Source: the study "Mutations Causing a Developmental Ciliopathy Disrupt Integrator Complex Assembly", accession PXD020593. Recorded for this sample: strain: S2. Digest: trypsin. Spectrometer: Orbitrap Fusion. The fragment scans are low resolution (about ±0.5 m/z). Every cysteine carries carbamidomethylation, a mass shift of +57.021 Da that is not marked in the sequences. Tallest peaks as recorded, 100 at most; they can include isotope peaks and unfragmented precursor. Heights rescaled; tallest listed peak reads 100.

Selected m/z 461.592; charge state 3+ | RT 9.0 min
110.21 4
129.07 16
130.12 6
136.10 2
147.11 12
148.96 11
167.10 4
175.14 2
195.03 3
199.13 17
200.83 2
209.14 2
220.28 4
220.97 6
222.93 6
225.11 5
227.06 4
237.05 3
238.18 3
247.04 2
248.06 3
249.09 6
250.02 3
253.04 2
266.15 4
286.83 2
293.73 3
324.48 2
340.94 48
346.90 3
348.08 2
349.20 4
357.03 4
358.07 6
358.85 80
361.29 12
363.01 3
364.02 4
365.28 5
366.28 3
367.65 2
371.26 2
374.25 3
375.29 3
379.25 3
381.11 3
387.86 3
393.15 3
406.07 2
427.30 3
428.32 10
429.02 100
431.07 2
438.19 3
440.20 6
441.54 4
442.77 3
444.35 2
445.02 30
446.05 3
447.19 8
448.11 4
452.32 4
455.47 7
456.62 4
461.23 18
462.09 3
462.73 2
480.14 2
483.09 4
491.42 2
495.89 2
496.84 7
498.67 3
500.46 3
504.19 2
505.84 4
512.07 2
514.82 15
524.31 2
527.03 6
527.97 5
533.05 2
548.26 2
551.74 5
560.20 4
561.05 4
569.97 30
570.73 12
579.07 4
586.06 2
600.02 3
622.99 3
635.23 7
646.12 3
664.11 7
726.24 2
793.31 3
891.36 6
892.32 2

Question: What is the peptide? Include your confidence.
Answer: LIQHVQHSHGVK (confident, 99%)

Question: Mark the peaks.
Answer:
y1-H2O	129.07
y1	147.11
a2	199.13
b2	227.06
b7++	429.02
y4	440.20
y9++	514.82
y8	891.36
y8 iso1	892.32

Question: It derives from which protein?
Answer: Chronophage, isoform K (Cph, A0A499JF18, Drosophila melanogaster), residues 283 to 294; number of other genes with the same peptide: 1.